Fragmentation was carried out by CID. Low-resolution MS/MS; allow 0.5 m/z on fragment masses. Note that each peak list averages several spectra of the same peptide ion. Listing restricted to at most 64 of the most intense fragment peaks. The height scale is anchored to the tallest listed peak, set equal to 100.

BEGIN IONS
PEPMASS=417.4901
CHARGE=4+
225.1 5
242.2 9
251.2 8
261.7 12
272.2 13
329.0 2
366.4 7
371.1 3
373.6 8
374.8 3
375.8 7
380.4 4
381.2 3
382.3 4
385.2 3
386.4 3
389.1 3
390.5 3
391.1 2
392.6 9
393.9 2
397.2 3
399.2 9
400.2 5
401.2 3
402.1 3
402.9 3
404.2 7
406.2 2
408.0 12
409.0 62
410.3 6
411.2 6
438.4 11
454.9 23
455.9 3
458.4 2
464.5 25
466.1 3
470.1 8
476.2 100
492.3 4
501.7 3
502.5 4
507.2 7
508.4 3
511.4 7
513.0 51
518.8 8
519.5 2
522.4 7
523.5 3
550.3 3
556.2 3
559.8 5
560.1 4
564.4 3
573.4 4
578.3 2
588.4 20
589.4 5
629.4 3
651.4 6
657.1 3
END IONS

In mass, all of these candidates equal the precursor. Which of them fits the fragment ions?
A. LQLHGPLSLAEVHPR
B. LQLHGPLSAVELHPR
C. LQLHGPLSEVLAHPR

Answer: B (LQLHGPLSAVELHPR). Matched ions (b and y): 19 for A, 25 for B and 18 for C.

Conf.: 0.99
Peak assignments: y2+ (272.2) | y4+ (522.4) | y4++ (261.7) | y5+ (651.4) | y8++ (454.9) | y10+++ (373.6) | y11++ (588.4) | y11+++ (392.6) | y12+++ (438.4) | y13+++ (476.2) | y14+++ (518.8) | b2+ (242.2) | b4+ (492.3) | y4+ iso1 (523.5)